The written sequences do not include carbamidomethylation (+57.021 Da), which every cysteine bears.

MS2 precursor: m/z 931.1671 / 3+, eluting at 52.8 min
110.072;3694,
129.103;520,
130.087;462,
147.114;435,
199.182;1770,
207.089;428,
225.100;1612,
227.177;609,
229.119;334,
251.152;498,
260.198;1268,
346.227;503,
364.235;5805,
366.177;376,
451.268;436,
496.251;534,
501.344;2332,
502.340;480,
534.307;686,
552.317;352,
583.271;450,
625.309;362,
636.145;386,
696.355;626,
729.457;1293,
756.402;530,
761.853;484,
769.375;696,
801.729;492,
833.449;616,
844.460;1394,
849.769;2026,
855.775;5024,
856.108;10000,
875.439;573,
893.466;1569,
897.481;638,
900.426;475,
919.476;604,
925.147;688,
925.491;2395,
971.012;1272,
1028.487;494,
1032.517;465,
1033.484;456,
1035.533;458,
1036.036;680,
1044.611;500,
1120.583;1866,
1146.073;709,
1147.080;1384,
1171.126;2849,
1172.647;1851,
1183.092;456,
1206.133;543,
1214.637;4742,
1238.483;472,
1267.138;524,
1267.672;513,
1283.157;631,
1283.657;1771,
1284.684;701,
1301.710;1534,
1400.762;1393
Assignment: ILHSTGLEFQHQVEEAKDLDQLIK [99%]
Mods: none
Molecular formula: C124H199N33O40
Monoisotopic mass: 2790.4552 Da
Error: +8.7 ppm
Intensity explained: 80%
Cleavages seen: 16 of 23
Protein match: Gamma-tubulin complex component 5 (TUBGCP5, Q96RT8)
Protein positions: 905-928
Observed mass: 2790.479 Da
Residues whose order the peaks leave open: G6-L7, H11-Q12, E15-D18, L19-D20, Q21-L22
Ion assignments: 856.108 y22 3+ isotope, 364.235 b3, 855.775 y22 3+, 1214.637 y21 2+, 110.072 imm(H), 1171.126 y20 2+, 925.491 precursor-NH3 3+, 501.344 y4, 1120.583 y19 2+, 1172.647 y10, 1283.657 y22 2+ isotope, 199.182 a2, 225.100 int. HS, 893.466 y23 3+, 1301.710 y11, 1400.762 y12, 729.457 y6, 971.012 y16 2+, 260.198 y2, 1146.073 b20 2+, 1284.684 y11-NH3, 534.307 b5-H2O, 1036.036 y17 2+ isotope, 897.481 y15 2+, 1283.157 y22 2+, 696.355 b12 2+, 833.449 y14 2+, 227.177 b2, 756.402 y13-NH3 2+, 129.103 y1-H2O, 346.227 b3-H2O, 251.152 int. LH, 130.087 y1-NH3, 1035.533 y17 2+, 451.268 b4, 147.114 y1, 207.089 int. HS-H2O, 552.317 b5, 229.119 int. VE

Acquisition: The analysed material came from Homo sapiens. Enzyme: trypsin. Fragmentation = HCD.